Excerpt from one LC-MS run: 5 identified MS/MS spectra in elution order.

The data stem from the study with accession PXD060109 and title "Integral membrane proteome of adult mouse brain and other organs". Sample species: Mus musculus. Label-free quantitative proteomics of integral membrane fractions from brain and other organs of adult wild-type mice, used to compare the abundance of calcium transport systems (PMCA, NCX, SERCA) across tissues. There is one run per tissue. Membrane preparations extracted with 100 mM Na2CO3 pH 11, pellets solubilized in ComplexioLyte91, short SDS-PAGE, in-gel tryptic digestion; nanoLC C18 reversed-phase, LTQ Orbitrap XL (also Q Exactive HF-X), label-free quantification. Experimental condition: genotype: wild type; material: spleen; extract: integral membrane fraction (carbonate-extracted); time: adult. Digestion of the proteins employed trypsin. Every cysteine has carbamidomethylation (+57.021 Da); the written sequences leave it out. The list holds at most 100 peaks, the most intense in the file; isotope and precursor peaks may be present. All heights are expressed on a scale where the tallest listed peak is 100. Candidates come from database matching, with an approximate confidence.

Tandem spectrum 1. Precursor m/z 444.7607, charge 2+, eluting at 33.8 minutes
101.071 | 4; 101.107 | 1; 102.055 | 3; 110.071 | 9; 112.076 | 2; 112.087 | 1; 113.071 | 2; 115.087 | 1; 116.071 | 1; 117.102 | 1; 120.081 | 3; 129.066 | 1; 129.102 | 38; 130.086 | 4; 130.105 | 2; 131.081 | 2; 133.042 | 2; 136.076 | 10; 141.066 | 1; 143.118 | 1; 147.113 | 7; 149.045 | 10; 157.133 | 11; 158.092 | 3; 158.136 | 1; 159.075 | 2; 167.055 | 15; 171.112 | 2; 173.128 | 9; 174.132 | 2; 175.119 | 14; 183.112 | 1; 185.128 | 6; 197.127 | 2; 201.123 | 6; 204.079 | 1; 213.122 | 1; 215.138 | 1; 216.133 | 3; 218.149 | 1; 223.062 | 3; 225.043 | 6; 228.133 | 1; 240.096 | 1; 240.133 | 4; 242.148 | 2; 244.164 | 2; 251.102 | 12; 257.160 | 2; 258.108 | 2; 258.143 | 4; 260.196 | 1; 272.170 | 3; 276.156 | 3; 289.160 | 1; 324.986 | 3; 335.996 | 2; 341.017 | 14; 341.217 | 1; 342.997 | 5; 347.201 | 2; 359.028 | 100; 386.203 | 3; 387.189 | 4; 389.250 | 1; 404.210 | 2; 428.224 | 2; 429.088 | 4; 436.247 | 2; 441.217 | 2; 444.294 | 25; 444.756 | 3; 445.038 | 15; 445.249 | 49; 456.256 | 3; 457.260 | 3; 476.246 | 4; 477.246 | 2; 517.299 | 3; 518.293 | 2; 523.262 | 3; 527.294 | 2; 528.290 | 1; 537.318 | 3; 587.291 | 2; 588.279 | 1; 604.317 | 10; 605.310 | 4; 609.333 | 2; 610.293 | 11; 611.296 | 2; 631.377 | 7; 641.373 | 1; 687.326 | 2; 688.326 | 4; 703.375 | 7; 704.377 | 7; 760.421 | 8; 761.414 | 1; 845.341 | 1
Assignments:
m/z 175.119: y(1)
m/z 389.250: y(3)
m/z 518.293: y(4)
m/z 631.377: y(5)
m/z 760.421: y(6)
m/z 258.143: b(2)
m/z 158.092: y(1)-NH3
m/z 240.133: b(2)-H2O
m/z 101.107: a(1)
m/z 436.247: precursor-NH3^2+
m/z 102.055: imm(E)
m/z 112.087: imm(R-NH3)
Best match: KELETLR, 0.90
Modifications: none; Matched intensity: 9%; Bonds covered: 5 of 6; Order taken from the database: T5-L6

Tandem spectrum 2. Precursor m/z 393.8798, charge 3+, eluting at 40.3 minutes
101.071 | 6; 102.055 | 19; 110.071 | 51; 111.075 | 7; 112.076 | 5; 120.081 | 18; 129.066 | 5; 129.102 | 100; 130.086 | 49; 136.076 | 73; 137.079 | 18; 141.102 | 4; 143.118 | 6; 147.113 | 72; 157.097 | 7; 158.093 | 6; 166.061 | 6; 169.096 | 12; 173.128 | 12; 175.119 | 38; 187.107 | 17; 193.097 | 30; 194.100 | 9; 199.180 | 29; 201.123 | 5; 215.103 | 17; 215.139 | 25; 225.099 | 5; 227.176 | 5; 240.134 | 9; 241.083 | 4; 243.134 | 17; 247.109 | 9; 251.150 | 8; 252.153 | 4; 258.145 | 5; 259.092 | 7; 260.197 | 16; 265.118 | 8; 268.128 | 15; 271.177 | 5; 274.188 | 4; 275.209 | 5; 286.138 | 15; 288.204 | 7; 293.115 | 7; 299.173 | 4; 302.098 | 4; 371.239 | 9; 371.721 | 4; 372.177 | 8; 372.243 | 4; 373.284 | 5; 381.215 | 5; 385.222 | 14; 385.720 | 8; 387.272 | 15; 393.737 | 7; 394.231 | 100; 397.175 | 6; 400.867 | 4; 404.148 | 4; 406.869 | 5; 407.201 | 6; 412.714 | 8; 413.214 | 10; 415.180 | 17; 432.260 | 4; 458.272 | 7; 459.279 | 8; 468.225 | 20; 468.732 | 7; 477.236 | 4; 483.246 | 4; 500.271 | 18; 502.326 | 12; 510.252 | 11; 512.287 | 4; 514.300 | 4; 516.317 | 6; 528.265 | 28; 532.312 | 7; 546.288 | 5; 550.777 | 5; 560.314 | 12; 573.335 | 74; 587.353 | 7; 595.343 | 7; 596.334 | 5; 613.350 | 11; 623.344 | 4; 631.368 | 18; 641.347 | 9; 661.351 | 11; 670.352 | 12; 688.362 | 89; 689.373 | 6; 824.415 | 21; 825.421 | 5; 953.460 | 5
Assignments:
m/z 147.113: y(1)
m/z 275.209: y(2)
m/z 532.312: y(4)
m/z 661.351: y(5)
m/z 824.415: y(6)
m/z 412.714: y(6)^2+
m/z 953.460: y(7)
m/z 477.236: y(7)^2+
m/z 227.176: b(2)
m/z 129.102: y(1)-H2O
m/z 130.086: y(1)-NH3
m/z 514.300: y(4)-H2O
m/z 258.145: y(4)-NH3^2+
m/z 468.225: y(7)-H2O^2+
m/z 199.180: a(2)
m/z 101.071: imm(Q)
m/z 102.055: imm(E)
m/z 136.076: imm(Y)
m/z 137.079: imm(Y) isotope
m/z 468.732: y(7)-H2O^2+ isotope
m/z 825.421: y(6) isotope
Best match: ILEYEEQKK, 0.99
Modifications: none; Matched intensity: 32%; Bonds covered: 6 of 8; Source protein: DENN domain-containing protein 2D (Dennd2d, Q91VV4); Order taken from the database: E6-Q7

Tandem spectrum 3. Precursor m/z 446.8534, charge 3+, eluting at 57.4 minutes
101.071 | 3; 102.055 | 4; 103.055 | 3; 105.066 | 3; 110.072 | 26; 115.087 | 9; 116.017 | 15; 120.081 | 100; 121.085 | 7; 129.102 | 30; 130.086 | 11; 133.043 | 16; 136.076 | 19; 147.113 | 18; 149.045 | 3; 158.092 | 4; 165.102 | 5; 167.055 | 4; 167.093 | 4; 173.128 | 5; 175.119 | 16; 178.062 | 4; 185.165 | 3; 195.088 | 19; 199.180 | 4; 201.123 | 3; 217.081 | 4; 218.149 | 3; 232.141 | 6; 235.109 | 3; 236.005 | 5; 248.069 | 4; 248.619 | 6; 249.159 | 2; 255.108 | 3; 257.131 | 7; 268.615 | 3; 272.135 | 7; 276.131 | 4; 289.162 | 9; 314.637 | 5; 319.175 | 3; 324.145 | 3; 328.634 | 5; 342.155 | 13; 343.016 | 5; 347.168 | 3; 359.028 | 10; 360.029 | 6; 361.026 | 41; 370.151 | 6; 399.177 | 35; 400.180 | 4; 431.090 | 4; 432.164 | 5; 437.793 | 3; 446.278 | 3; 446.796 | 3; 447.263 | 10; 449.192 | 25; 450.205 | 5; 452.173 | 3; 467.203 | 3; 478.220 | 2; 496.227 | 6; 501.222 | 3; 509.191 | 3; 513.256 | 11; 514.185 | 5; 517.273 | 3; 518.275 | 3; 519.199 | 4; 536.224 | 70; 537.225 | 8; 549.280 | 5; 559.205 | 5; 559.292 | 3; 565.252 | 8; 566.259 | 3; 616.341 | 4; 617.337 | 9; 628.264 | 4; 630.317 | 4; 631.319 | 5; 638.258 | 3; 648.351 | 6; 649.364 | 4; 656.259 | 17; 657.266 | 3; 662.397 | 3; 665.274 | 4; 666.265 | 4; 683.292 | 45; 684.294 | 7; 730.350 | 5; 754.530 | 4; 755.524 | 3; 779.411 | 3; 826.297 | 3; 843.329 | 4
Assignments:
m/z 175.119: y(1)
m/z 289.162: y(2)
m/z 449.192: y(3)
m/z 536.224: y(4)
m/z 268.615: y(4)^2+
m/z 683.292: y(5)
m/z 843.329: y(6)
m/z 195.088: b(2)
m/z 342.155: b(3)
m/z 399.177: b(4)
m/z 496.227: b(5)
m/z 248.619: b(5)^2+
m/z 656.259: b(6)
m/z 328.634: b(6)^2+
m/z 158.092: y(1)-NH3
m/z 272.135: y(2)-NH3
m/z 432.164: y(3)-NH3
m/z 519.199: y(4)-NH3
m/z 666.265: y(5)-NH3
m/z 826.297: y(6)-NH3
m/z 324.145: b(3)-H2O
m/z 478.220: b(5)-H2O
m/z 167.093: a(2)
m/z 628.264: a(6)
m/z 235.109: FS internal
m/z 248.069: SC internal
m/z 110.072: imm(H)
m/z 120.081: imm(F)
m/z 133.043: imm(C(cam))
m/z 121.085: imm(F) isotope
m/z 400.180: b(4) isotope
m/z 537.225: y(4) isotope
m/z 657.266: b(6) isotope
m/z 684.294: y(5) isotope
Best match: GHFGPCFSCNR, 0.99
Modifications: only the fixed ones; Matched intensity: 55%; Bonds covered: 9 of 10; Source protein: Macrosialin (Cd68, P31996); Order taken from the database: G1-H2

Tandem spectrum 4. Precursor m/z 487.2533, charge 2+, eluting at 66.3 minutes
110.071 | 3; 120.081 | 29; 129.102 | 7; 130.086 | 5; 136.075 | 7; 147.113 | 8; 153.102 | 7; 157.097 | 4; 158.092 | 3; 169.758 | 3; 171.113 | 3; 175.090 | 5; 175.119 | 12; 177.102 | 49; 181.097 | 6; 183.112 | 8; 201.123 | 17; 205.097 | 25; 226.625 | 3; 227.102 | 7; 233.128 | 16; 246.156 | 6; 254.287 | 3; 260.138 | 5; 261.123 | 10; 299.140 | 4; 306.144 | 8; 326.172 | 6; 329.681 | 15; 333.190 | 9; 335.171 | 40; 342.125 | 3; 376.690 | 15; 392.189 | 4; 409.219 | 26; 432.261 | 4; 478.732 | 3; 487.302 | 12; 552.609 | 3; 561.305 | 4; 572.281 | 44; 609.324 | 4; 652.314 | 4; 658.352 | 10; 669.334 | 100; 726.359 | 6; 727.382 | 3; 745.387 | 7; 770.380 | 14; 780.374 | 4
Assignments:
m/z 147.113: y(1)
m/z 333.190: y(2)
m/z 432.261: y(3)
m/z 561.305: y(4)
m/z 658.352: y(5)
m/z 329.681: y(5)^2+
m/z 745.387: y(6)
m/z 129.102: y(1)-H2O
m/z 130.086: y(1)-NH3
m/z 727.382: y(6)-H2O
m/z 201.123: a(2)
Best match: EVSPEVWK, 0.90
Modifications: none; Matched intensity: 15%; Bonds covered: 6 of 7; Source protein: Acylglycerol kinase, mitochondrial (Agk, Q9ESW4); Order taken from the database: E1-V2

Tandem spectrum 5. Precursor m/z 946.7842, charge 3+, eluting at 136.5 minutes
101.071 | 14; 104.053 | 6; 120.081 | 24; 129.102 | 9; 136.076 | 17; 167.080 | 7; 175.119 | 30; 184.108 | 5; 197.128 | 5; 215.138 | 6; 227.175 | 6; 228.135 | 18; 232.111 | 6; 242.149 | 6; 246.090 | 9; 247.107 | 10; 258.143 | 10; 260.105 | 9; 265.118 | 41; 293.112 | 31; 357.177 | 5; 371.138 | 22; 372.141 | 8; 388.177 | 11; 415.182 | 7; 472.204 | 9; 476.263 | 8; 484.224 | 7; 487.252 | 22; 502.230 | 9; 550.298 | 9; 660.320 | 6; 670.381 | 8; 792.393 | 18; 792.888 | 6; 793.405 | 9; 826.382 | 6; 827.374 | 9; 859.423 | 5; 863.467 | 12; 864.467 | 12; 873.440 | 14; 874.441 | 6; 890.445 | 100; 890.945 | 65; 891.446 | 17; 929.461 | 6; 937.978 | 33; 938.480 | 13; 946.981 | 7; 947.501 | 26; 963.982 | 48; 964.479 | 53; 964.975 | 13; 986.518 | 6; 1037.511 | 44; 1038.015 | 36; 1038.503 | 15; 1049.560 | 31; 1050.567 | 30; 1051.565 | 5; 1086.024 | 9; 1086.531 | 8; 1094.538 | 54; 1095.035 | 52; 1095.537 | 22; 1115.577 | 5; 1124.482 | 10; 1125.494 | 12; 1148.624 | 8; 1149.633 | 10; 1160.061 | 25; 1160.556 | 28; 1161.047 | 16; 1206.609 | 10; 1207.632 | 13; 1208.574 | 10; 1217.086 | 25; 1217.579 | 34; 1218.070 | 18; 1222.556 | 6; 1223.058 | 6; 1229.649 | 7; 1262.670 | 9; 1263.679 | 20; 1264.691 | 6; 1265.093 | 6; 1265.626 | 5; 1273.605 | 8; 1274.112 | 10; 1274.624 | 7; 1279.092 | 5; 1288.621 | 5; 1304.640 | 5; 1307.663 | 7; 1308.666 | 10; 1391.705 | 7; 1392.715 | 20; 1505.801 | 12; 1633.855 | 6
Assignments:
m/z 175.119: y(1)
m/z 476.263: y(4)
m/z 792.393: y(6)
m/z 890.445: y(15)^2+
m/z 963.982: y(16)^2+
m/z 1037.511: y(17)^2+
m/z 1094.538: y(18)^2+
m/z 1160.061: y(19)^2+
m/z 1217.086: y(20)^2+
m/z 1273.605: y(21)^2+
m/z 293.112: b(2)
m/z 1086.024: y(18)-NH3^2+
m/z 1208.574: y(20)-NH3^2+
m/z 1265.093: y(21)-NH3^2+
m/z 502.230: b(4)-H2O
m/z 265.118: a(2)
m/z 197.128: PV internal
m/z 215.138: TI internal
m/z 228.135: LN internal
m/z 246.090: NM internal
m/z 258.143: VGT internal
m/z 104.053: imm(M)
m/z 120.081: imm(F)
m/z 136.076: imm(Y)
m/z 890.945: y(15)^2+ isotope
m/z 891.446: y(15)^2+ 2nd isotope
m/z 964.479: y(16)^2+ isotope
m/z 964.975: y(16)^2+ 2nd isotope
m/z 1038.015: y(17)^2+ isotope
m/z 1086.531: y(18)-NH3^2+ isotope
m/z 1095.035: y(18)^2+ isotope
m/z 1095.537: y(18)^2+ 2nd isotope
m/z 1160.556: y(19)^2+ isotope
m/z 1217.579: y(20)^2+ isotope
m/z 1218.070: y(20)^2+ 2nd isotope
m/z 1274.112: y(21)^2+ isotope
m/z 1274.624: y(21)^2+ 2nd isotope
Best match: EYLNMNFFPVGTIVEYECRPGFR, 0.99
Modifications: only the fixed ones; Matched intensity: 58%; Bonds covered: 10 of 22; Source protein: Complement decay-accelerating factor, GPI-anchored (Cd55, Q61475); Order taken from the database: E1-Y2, P9-E17, C18-R19, P20-F22
Apparently also in the isolation window: QMQLENVSVALEFLDR (2+, m/z 946.48): b(2) 260.105, y(4) 550.298, y(7) 863.467, y(9) 1049.560, y(10) 1148.624, y(11) 1262.670